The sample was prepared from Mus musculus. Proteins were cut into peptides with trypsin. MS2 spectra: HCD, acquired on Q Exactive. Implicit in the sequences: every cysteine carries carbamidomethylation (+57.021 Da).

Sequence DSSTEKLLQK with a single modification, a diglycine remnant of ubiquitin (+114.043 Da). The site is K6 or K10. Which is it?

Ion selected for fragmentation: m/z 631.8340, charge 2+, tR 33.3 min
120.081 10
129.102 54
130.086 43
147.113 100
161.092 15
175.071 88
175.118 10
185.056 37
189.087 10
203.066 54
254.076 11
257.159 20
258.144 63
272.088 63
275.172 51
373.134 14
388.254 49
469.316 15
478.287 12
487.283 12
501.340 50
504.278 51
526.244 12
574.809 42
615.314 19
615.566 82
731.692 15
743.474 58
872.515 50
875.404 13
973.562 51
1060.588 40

The site that agrees with y1 at 147.113, y2 at 275.172 and y4 at 501.340 is K6 and not K10. The modified residue is K6: DSSTEK[GG]LLQK.

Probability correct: 0.99
Fragment assignments: y1 147.113, y2 275.172, y3 388.254, y4 501.340, y5 743.474, y6 872.515, y7 973.562, y7^2 487.283, y8 1060.588, b2 203.066, b7 875.404, y1-18 129.102, y1-17 130.086, y2-18 257.159, y2-17 258.144, y7-18^2 478.287, b2-18 185.056, b3-18 272.088, b4-18 373.134, a2 175.071, ST-28 internal 161.092, ST internal 189.087